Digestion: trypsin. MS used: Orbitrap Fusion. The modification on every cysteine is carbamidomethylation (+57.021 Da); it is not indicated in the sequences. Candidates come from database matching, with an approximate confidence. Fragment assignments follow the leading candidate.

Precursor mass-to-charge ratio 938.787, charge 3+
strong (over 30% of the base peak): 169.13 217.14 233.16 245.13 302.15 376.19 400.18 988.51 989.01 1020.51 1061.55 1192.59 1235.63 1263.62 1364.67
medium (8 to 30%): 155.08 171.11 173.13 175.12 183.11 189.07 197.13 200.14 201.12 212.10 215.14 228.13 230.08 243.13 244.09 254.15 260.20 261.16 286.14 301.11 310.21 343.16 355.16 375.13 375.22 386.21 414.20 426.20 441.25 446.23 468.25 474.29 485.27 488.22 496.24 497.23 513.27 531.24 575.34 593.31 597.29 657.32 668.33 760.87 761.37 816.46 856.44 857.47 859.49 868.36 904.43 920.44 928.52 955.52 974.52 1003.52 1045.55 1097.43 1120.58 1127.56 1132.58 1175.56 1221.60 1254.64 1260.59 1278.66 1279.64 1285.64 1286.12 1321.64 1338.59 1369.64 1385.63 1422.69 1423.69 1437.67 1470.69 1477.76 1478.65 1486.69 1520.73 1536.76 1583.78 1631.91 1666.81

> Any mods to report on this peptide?
Yes. Modification list: oxidation on M12.

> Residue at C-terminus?
Arginine, symbol R.

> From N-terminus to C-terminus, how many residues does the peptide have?
27 residues.

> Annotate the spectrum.
175.12,y1
904.43,y8
1003.52,y9
1175.56,y11
1369.64,y13
1470.69,y14
1583.78,y15
1020.51,y19²⁺
1120.58,y21²⁺
1221.60,y23²⁺
1285.64,y25²⁺
245.13,b2
302.15,b3
488.22,b5
1666.81,y16-CH4SO
988.51,y19-CH4SO²⁺
217.14,a2
989.01,y19-CH4SO²⁺ isotope

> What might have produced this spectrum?
LMGADSSLPVIM(ox)ITGHGDVPMAVEAMR - 0.90

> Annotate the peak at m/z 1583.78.
m/z 1583.78 is identified as y15, representing the last 15 residues (ITGHGDVPMAVEAMR), charge 1+.

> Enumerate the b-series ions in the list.
b2, b3 and b5.

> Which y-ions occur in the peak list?
y1, y8, y9, y11, y13, y14, y15, y19, y21, y23 and y25.

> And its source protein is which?
C4-dicarboxylate transport transcriptional regulatory protein DctD (dctD-1, Q5LS76, Ruegeria pomeroyi), residues 70 to 96.